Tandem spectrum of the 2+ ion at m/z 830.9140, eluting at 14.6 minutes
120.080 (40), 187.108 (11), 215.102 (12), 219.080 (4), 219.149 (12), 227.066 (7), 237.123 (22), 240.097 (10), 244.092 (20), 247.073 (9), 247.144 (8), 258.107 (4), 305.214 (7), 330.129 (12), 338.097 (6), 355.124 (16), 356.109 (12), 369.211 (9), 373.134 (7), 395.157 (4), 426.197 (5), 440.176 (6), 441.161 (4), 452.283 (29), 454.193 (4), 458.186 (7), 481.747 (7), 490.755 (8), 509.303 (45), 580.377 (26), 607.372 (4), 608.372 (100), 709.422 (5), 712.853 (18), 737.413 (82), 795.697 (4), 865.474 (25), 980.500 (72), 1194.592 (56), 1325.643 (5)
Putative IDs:
1. (+304.21)-FGVEQDVDMVFA (confidence 0.99)
PTMs: a TMTpro tag on the N-terminus; Formula: C69[13C]7H114N14[15N]2O23S; Share of listed intensity explained: 87%; Protein match: Pyruvate kinase PKM (PKM, P14618); Species: Homo sapiens; Observed mass: 1659.813 Da; Cleavage: one end was not made by the enzyme
Peaks accounted for:
120.08  imm. F
187.11  internal DV-CO
215.10  internal DV
219.08  internal DM-CO
219.15  internal VF-CO
237.12  y2
240.10  internal EQ-H2O
244.09  internal QD
247.07  internal DM
247.14  internal VF
258.11  internal EQ
305.21  cleaved tag
330.13  internal DVD
355.12  internal EQD-H2O
373.13  internal EQD
452.28  b1
458.19  internal QDVD
509.30  b2
580.38  a3
608.37  b3
709.42  a4
737.41  b4
865.47  b5
980.50  b6
1194.59  b8
1325.64  b9

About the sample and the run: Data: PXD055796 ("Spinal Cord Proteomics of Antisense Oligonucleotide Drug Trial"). Sampled organism(s): Homo sapiens. Experimental condition: run type: fraction series; material: spinal cord tissue; extract: high-pH reversed-phase peptide fraction; fraction: 62. Enzymatic digestion was performed using trypsin. Instrument and fragmentation method: Orbitrap Astral, HCD.